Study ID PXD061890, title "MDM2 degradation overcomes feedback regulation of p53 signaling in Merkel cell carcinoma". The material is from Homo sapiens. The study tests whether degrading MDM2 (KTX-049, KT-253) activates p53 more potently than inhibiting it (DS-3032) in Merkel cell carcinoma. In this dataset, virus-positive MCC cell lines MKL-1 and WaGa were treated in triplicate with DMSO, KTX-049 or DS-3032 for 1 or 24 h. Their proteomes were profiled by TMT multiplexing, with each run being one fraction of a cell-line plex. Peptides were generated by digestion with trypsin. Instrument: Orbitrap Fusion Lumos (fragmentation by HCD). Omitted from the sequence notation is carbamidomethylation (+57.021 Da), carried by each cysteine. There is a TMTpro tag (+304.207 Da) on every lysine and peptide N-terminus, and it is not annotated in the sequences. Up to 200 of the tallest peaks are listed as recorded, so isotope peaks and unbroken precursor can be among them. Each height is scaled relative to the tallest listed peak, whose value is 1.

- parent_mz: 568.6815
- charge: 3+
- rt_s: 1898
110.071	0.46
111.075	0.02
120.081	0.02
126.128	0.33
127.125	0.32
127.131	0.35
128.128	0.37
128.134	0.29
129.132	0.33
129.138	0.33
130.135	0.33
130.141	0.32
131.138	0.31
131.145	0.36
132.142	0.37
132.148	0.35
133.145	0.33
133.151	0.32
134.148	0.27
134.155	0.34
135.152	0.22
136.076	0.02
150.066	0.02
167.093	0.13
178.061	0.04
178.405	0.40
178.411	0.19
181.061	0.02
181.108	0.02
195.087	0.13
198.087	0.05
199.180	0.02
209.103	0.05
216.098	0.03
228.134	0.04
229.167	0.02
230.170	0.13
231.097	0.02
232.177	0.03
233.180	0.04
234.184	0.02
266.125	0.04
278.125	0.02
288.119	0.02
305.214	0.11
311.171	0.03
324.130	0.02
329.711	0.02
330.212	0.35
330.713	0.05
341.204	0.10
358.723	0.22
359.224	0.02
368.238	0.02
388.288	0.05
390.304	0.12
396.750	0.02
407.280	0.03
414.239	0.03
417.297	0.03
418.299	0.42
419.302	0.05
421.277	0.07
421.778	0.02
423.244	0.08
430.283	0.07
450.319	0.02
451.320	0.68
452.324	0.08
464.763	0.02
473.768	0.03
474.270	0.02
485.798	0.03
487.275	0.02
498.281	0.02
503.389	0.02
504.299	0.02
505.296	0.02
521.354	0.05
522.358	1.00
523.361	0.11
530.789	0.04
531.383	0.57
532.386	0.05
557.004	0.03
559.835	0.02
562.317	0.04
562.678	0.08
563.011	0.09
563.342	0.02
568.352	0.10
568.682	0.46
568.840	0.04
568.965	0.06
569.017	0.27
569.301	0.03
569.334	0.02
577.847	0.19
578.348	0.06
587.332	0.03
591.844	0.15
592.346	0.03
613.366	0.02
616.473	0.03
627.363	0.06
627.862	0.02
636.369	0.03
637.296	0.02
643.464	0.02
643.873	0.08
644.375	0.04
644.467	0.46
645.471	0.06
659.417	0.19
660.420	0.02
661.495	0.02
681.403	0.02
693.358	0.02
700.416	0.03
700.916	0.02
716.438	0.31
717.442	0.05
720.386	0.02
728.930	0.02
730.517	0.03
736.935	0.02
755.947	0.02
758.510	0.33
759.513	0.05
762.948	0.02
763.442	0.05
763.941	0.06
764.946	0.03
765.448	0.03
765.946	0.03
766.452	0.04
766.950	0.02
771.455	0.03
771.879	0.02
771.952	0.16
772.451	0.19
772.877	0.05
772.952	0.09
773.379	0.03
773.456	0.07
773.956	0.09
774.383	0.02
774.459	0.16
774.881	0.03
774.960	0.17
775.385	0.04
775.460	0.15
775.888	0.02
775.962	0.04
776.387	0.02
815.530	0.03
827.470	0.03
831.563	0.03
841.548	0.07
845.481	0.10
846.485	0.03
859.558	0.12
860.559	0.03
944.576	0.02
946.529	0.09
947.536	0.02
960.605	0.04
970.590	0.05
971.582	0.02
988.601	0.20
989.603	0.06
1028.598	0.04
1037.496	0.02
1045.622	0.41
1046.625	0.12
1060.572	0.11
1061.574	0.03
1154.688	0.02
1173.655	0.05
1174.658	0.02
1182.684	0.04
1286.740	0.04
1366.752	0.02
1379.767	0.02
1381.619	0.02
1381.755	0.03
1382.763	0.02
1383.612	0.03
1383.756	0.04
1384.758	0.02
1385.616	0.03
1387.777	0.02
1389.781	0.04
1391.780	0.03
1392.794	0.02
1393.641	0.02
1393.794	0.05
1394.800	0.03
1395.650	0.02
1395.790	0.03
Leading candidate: ILLNTEGHAK, 99%
Calculated mass: 1703.0227 Da; Error: -0.0 ppm; Bonds covered: 9 of 9; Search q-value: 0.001; Cleavage: one end was not made by the enzyme; Stretches of unproven order: none
Interpreted peaks: 522.358 [y2] | 451.320 [y1] | 531.383 [b2] | 110.071 [imm H] | 644.467 [b3] | 568.682 [precursor^3+] | 418.299 [b1] | 1045.622 [b7] | 132.142 [reporter] | 128.128 [reporter] | 131.145 [reporter] | 132.148 [reporter] | 127.131 [reporter] | 330.212 [y3^2+] | 134.155 [reporter] | 758.510 [b4] | 130.135 [reporter] | 129.138 [reporter] | 129.132 [reporter] | 133.145 [reporter] | 126.128 [reporter] | 127.125 [reporter] | 133.151 [reporter] | 130.141 [reporter] | 716.438 [y4] | 131.138 [reporter] | 128.134 [reporter] | 569.017 [precursor^3+ M+1] | 134.148 [reporter] | 135.152 [reporter] | 358.723 [y4^2+] | 988.601 [b6] | 659.417 [y3] | 591.844 [b8^2+] | 167.093 [internal GH-CO] | 195.087 [internal GH] | 859.558 [b5] | 1046.625 [b7 M+1] | 390.304 [a1] | 305.214 [whole tag] | 523.361 [y2 M+1] | 1060.572 [y7] | 845.481 [y5] | 563.011 [precursor-H2O^3+ M+1] | 946.529 [y6] | 452.324 [y1 M+1] | 423.244 [y5^2+] | 562.678 [precursor-H2O^3+] | 643.873 [y9^2+] | 841.548 [b5-H2O] | 989.603 [b6 M+1] | 645.471 [b3 M+1] | 627.363 [b9^2+] | 532.386 [b2 M+1] | 330.713 [y3^2+ M+1] | 198.087 [internal NT-H2O] | 717.442 [y4 M+1] | 970.590 [b6-H2O] | 419.302 [b1 M+1] | 759.513 [b4 M+1] | 1173.655 [y8] | 209.103 [internal HA] | 266.125 [internal GHA] | 960.605 [a6] | 644.375 [y9^2+ M+1] | 228.134 [internal LN] | 530.789 [y7^2+] | 1028.598 [b7-NH3] | 1286.740 [y9] | 1182.684 [b8] | 827.470 [y5-H2O] | 616.473 [a3] | 473.768 [y6^2+] | 414.239 [y5-H2O^2+] | 831.563 [a5] | 216.098 [internal NT] | 587.332 [y8^2+] | 730.517 [a4] | 592.346 [b8^2+ M+1] | 1061.574 [y7 M+1] | 860.559 [b5 M+1] | 846.485 [y5 M+1] | 231.097 [internal TE] | 660.420 [y3 M+1] | 1174.658 [y8 M+1] | 324.130 [internal EGH] | 111.075 [imm H M+1] | 288.119 [internal TEG] | 181.108 [internal HA-CO] | 359.224 [y4^2+ M+1] | 627.862 [b9^2+ M+1] | 474.270 [y6^2+ M+1] | 464.763 [y6-H2O^2+] | 1154.688 [a8] | 947.536 [y6 M+1] | 563.342 [precursor-H2O^3+ M+2] | 503.389 [a2]